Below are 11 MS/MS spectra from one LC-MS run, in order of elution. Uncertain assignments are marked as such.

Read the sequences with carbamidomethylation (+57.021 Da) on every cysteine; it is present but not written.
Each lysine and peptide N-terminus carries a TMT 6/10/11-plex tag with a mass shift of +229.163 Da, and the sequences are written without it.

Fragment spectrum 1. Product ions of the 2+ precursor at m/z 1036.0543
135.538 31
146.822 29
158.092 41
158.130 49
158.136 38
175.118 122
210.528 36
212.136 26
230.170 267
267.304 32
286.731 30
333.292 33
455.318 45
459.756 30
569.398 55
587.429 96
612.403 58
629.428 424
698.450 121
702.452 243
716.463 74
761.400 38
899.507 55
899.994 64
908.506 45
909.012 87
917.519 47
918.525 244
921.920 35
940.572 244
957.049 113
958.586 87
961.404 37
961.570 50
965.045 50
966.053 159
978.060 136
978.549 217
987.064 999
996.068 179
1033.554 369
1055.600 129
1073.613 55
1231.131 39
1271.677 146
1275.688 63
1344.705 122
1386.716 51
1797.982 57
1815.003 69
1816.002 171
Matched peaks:
* 158.09 = y1-NH3+
* 175.12 = y1+
* 230.17 = whole tag
* 455.32 = PK internal
* 587.43 = b1+
* 612.40 = y3-NH3+
* 629.43 = y3+
* 698.45 = y4-H3PO4+
* 702.45 = b2+
* 918.53 = b4+
* 940.57 = y6-H3PO4+
* 987.06 = precursor-H3PO4++
* 1033.55 = b5+
* 1055.60 = y7-H3PO4+
* 1271.68 = y9-H3PO4+
* 1275.69 = b7+
* 1344.71 = b8-H3PO4+
Sequence: KDTDDIES[Phospho]PKR
How sure: 99%
Precursor error: -1.3 ppm; Backbone bonds with an ion: 7 of 10; From protein: LIM and calponin homology domains-containing protein 1 (LIMCH1, Q9UPQ0); Neutral mass: 2070.094 Da

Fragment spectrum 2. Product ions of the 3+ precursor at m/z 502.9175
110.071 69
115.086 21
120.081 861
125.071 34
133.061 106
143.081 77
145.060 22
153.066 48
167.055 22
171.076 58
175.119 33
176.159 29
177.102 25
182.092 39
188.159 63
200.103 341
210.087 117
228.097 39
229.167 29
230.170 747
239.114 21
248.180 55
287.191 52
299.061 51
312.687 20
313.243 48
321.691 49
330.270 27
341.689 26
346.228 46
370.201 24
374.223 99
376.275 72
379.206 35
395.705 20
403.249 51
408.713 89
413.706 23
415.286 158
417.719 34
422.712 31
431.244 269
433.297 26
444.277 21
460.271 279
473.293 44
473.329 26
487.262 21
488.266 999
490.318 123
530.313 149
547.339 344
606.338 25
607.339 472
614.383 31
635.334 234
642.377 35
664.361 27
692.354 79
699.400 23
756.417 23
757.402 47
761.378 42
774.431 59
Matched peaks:
* 120.08 = imm. F
* 133.06 = y1+
* 145.06 = SG internal
* 230.17 = whole tag
* 287.19 = b1+
* 346.23 = a2+
* 374.22 = b2+
* 403.25 = a3+
* 415.29 = GK internal
* 431.24 = b3+
* 460.27 = a4+
* 473.29 = y2-NH3+
* 488.27 = b4+
* 490.32 = y2+
* 530.31 = y3-NH3+
* 547.34 = y3+
* 607.34 = a5+
* 635.33 = b5+
* 664.36 = a6+
* 692.35 = b6+
* 761.38 = b7-H3PO4+
* 774.43 = y6-H3PO4+
Sequence: GSGGFGS[Phospho]TGKN
How sure: 90%
Could also be: GSGGFGST[Phospho]GKN 10%
Localization is not certain.
Precursor error: +1.7 ppm; Backbone bonds with an ion: 9 of 10; From protein: Deoxyuridine 5'-triphosphate nucleotidohydrolase, mitochondrial (DUT, P33316); Neutral mass: 1505.731 Da

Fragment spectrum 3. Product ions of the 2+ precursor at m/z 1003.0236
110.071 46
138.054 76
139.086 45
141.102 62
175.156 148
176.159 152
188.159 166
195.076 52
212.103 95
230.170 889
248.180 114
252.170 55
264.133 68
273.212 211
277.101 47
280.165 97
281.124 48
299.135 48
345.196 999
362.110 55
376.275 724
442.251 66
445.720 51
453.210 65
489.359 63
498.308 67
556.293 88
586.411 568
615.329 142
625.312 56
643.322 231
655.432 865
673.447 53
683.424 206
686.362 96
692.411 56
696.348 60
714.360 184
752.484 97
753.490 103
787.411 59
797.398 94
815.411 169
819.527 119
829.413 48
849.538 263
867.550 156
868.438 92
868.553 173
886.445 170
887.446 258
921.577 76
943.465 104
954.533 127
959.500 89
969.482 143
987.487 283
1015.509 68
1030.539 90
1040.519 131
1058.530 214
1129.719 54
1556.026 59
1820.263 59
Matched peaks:
* 212.10 = PN internal
* 230.17 = whole tag
* 281.12 = PNS-H2O internal
* 299.14 = PNS internal
* 345.20 = b1+
* 362.11 = PPS[Phospho] internal
* 376.28 = y1+
* 442.25 = b2+
* 489.36 = y2+
* 556.29 = b3+
* 586.41 = y3+
* 615.33 = a4+
* 625.31 = b4-H2O+
* 643.32 = b4+
* 655.43 = y4-H3PO4+
* 686.36 = a5+
* 696.35 = b5-H2O+
* 714.36 = b5+
* 752.48 = y5-H3PO4+
* 787.41 = a6+
* 797.40 = b6-H2O+
* 815.41 = b6+
* 849.54 = y6-H3PO4+
* 868.44 = b7-H2O+
* 886.45 = b7+
* 959.50 = a8+
* 969.48 = b8-H2O+
* 987.49 = b8+
* 1030.54 = a9+
* 1040.52 = b9-H2O+
* 1058.53 = b9+
Sequence: DPNSATATAPPS[Phospho]PLK
How sure: 98%
Precursor error: -0.4 ppm; Backbone bonds with an ion: 12 of 14; From protein: Ras-responsive element-binding protein 1 (RREB1, Q92766); Neutral mass: 2004.033 Da

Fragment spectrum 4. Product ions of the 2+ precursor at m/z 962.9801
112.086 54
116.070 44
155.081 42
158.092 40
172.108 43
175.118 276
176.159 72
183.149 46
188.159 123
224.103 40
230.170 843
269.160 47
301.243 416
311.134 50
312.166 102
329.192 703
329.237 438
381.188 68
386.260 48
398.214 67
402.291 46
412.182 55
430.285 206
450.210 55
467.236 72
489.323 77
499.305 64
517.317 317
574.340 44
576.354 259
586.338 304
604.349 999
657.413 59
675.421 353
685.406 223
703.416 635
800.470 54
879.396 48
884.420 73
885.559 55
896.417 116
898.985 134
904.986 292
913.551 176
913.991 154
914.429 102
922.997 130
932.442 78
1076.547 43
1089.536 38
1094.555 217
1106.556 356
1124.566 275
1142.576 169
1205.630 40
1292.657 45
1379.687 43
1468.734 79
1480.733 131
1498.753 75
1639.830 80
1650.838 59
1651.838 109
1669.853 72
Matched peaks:
* 112.09 = imm. R-NH3
* 155.08 = PG internal
* 158.09 = y1-NH3+
* 175.12 = y1+
* 230.17 = whole tag
* 301.24 = a1+
* 312.17 = y3-NH3+
* 329.19 = y3+
* 329.24 = b1+
* 398.21 = y4-H3PO4+
* 402.29 = a2+
* 430.29 = b2+
* 489.32 = a3+
* 499.31 = b3-H2O+
* 517.32 = b3+
* 576.35 = a4+
* 586.34 = b4-H2O+
* 604.35 = b4+
* 675.42 = a5+
* 685.41 = b5-H2O+
* 703.42 = b5+
* 800.47 = b6+
* 885.56 = a7+
* 913.55 = b7+
* 913.99 = precursor-H3PO4++
* 914.43 = y10-H3PO4+
* 1124.57 = y12-H3PO4+
* 1498.75 = y16-H3PO4+
Sequence: VTSSVPLPSGSTSS[Phospho]PGR
How sure: 85%
Could also be: VTSSVPLPS[Phospho]GSTSSPGR 5%
Localization is not certain.
Precursor error: -2.6 ppm; Backbone bonds with an ion: 9 of 16; From protein: Sorting nexin-17 (SNX17, Q15036); Neutral mass: 1923.946 Da

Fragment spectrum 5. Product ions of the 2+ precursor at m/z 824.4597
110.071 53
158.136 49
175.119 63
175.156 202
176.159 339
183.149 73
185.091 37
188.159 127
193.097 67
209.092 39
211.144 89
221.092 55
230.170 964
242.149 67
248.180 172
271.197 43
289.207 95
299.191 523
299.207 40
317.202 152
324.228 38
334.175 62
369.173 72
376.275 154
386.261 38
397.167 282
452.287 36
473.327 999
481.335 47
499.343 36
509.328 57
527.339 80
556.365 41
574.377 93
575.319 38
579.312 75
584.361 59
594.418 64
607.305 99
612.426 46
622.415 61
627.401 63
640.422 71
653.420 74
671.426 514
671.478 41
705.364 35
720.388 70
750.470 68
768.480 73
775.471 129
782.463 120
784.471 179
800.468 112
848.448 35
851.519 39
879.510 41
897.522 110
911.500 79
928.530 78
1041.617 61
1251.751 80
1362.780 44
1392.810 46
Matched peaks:
* 183.15 = PL-CO internal
* 211.14 = PL internal
* 230.17 = whole tag
* 242.15 = LQ internal
* 324.23 = PLL internal
* 369.17 = a1+
* 376.28 = y1+
* 397.17 = b1+
* 452.29 = PLLQ internal
* 473.33 = y2+
* 509.33 = b3-H3PO4+
* 556.37 = y3-H2O+
* 574.38 = y3+
* 579.31 = a3+
* 607.31 = b3+
* 622.42 = b4-H3PO4+
* 653.42 = y4-H2O+
* 671.43 = y4+
* 720.39 = b4+
* 750.47 = b5-H3PO4+
* 775.47 = precursor-H3PO4++
* 782.46 = y5-H2O+
* 800.47 = y5+
* 848.45 = b5+
* 879.51 = b6-H3PO4+
* 911.50 = y6-NH3+
* 928.53 = y6+
* 1041.62 = y7+
* 1251.75 = y9+
Sequence: S[Phospho]PLLQEPTPK
How sure: 99%
Precursor error: -0.1 ppm; Backbone bonds with an ion: 8 of 9; From protein: Zinc finger protein 174 (ZNF174, Q15697); Neutral mass: 1646.905 Da

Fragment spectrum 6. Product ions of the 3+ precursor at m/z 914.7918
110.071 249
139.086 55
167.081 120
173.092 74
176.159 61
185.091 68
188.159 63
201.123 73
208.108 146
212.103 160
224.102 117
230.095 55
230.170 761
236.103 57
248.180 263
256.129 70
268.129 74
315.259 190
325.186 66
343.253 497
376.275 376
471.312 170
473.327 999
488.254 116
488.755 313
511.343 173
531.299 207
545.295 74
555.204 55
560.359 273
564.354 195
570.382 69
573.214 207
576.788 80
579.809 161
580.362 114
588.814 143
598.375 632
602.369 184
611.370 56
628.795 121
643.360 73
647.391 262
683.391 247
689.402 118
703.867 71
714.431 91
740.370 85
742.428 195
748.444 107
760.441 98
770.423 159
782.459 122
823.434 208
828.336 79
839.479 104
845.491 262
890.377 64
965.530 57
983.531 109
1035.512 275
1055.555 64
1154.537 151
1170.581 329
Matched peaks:
* 230.17 = whole tag
* 256.13 = PAS internal
* 315.26 = a1+
* 343.25 = b1+
* 376.28 = y1+
* 473.33 = y2+
* 511.34 = b3+
* 560.36 = y3+
* 570.38 = a4+
* 573.21 = PSGSED internal
* 580.36 = b4-H2O+
* 598.38 = b4+
* 647.39 = y4+
* 748.44 = y5+
* 782.46 = b6+
* 839.48 = b7+
* 845.49 = y6+
* 1055.56 = b9+
* 1170.58 = b10+
Sequence: LPASPSGSEDLSSVSSS[Phospho]PTSSPK
How sure: 45%
Could also be: LPASPSGSEDLSSVS[Phospho]SSPTSSPK 15%; LPASPSGSEDLSSVSS[Phospho]SPTSSPK 15%; LPASPSGSEDLSS[Phospho]VSSSPTSSPK 10%
Localization is not certain.
From protein: KAT8 regulatory NSL complex subunit 3 (KANSL3, Q9P2N6); Neutral mass: 2741.354 Da

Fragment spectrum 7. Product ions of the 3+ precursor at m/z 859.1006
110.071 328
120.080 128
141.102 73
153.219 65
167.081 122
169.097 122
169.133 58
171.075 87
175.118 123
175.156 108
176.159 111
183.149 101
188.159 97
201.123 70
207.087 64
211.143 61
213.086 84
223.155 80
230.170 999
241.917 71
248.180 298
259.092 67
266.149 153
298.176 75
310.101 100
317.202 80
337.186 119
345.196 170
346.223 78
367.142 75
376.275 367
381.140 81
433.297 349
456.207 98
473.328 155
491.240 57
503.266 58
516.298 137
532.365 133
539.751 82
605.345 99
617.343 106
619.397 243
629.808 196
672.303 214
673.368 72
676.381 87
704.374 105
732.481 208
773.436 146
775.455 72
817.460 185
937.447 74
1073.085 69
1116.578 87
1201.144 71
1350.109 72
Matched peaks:
* 230.17 = whole tag
* 317.20 = b1+
* 376.28 = y1+
* 433.30 = y2+
* 516.30 = b3+
* 532.37 = y3+
* 617.34 = b4+
* 619.40 = y4+
* 676.38 = a5+
* 704.37 = b5+
* 732.48 = y5+
* 817.46 = b6+
Sequence: SAQTSLDS[Phospho]QEESTGILSVGK
How sure: 90%
Could also be: SAQTSLDSQEES[Phospho]TGILSVGK 5%
Localization is not certain.
Precursor error: -1.2 ppm; Backbone bonds with an ion: 10 of 19; From protein: Uncharacterized protein KIAA0232 (KIAA0232, Q92628); Neutral mass: 2574.280 Da

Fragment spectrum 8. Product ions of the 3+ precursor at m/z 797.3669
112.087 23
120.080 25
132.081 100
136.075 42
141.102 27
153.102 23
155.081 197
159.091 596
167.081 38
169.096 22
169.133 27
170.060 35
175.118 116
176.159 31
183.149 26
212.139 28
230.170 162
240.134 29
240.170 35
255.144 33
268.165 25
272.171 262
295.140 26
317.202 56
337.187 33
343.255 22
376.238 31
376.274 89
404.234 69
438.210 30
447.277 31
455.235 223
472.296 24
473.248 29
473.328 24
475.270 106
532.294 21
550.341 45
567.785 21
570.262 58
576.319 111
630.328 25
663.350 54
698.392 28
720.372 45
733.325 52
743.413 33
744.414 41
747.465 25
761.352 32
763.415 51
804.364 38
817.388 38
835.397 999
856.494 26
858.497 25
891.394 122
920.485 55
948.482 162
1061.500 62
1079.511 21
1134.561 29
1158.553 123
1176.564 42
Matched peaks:
* 112.09 = imm. R-NH3
* 136.08 = imm. Y
* 155.08 = PG internal
* 159.09 = imm. W
* 175.12 = y1+
* 230.17 = whole tag
* 255.14 = y2-NH3+
* 268.17 = PGL internal
* 272.17 = y2+
* 317.20 = b1+
* 376.24 = a2+
* 404.23 = b2+
* 447.28 = a3+
* 455.24 = y4-H3PO4+
* 475.27 = b3+
* 570.26 = y5-H3PO4+
* 576.32 = b4+
* 663.35 = b5+
* 720.37 = b6+
* 733.33 = y6-H3PO4+
* 804.36 = y7-H3PO4+
* 817.39 = b7-H2O+
* 835.40 = b7+
* 891.39 = y8-H3PO4+
* 920.49 = a8+
* 948.48 = b8+
* 1061.50 = y10-H3PO4+
* 1134.56 = b9+
* 1158.55 = y11-H3PO4+
Sequence: SSATSGDIWPGLSAYDNS[Phospho]PR
How sure: 99%
Precursor error: -0.1 ppm; Backbone bonds with an ion: 11 of 19; From protein: Bcl-2-associated transcription factor 1 (BCLAF1, Q9NYF8); Neutral mass: 2389.079 Da

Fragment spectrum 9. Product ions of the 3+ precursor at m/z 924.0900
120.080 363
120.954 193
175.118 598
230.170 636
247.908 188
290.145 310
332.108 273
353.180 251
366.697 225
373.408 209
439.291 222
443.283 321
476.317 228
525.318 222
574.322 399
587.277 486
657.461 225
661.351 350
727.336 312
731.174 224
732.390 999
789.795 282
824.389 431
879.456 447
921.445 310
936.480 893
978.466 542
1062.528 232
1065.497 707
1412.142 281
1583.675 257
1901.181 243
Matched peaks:
* 120.08 = imm. F
* 175.12 = y1+
* 230.17 = whole tag
* 290.15 = y2+
* 332.11 = TDD internal
* 443.28 = b2+
* 574.32 = b3+
* 587.28 = y5+
* 661.35 = b4+
* 727.34 = y7-H3PO4+
* 732.39 = b5+
* 824.39 = y8-H3PO4+
* 879.46 = b6+
* 921.45 = y9-H3PO4+
* 936.48 = b7+
* 978.47 = y10-H3PO4+
* 1065.50 = y11-H3PO4+
Sequence: NVMSAFGLTDDQVSGPPS[Phospho]APAEDR
How sure: 99%
Precursor error: -1.4 ppm; Backbone bonds with an ion: 9 of 23; From protein: Protein TFG (TFG, Q92734); Neutral mass: 2769.248 Da

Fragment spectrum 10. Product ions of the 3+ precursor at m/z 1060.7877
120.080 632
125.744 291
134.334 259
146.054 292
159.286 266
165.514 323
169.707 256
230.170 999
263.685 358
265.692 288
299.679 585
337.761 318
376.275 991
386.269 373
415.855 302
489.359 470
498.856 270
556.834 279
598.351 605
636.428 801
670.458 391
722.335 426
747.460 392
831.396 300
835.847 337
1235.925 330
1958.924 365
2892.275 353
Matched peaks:
* 120.08 = imm. F
* 230.17 = whole tag
* 299.68 = b3++
* 376.28 = y1+
* 386.27 = b1+
* 489.36 = y2+
* 598.35 = b3+
* 636.43 = y3+
* 747.46 = y4-NH3+
Sequence: RPDYAPMES[Phospho]S[Phospho]DEEDEEFQFIK
How sure: 55%
Could also be: RPDY[Phospho]APMESS[Phospho]DEEDEEFQFIK 20%; RPDY[Phospho]APMES[Phospho]SDEEDEEFQFIK 15%
Localization is not certain.
From protein: Microfibrillar-associated protein 1 (MFAP1, P55081); Neutral mass: 3179.341 Da

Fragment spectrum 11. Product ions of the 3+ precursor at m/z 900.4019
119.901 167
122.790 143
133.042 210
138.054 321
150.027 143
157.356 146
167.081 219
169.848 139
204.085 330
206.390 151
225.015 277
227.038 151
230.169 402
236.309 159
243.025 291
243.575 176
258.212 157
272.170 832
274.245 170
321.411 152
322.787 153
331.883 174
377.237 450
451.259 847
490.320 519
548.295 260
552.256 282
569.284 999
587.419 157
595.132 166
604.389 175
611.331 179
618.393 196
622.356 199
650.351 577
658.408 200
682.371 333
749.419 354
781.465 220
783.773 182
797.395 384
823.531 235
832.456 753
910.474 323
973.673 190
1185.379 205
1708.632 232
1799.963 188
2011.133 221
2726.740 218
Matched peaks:
* 133.04 = imm. C(cam)
* 230.17 = whole tag
* 272.17 = y2+
* 377.24 = b1+
* 490.32 = b2+
* 569.28 = y5-H3PO4+
* 622.36 = a3+
* 650.35 = b3+
* 682.37 = y6-H3PO4+
* 749.42 = b4+
* 797.40 = y7-H3PO4+
* 832.46 = b5-H3PO4+
* 910.47 = y8-H3PO4+
Sequence: FICVT[Phospho]PTTCSNTIDLPMS[Phospho]PR
How sure: 80%
Could also be: FICVTPTTCS[Phospho]NTIDLPMS[Phospho]PR 5%; FICVTPTTCSNT[Phospho]IDLPMS[Phospho]PR 5%
Localization is not certain.
From protein: Signal transducer and activator of transcription 3 (STAT3, P40763); Neutral mass: 2698.184 Da

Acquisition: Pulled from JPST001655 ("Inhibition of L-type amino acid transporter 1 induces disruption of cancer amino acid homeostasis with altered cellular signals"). Species of origin: Homo sapiens. Digested with trypsin. Run on Q Exactive.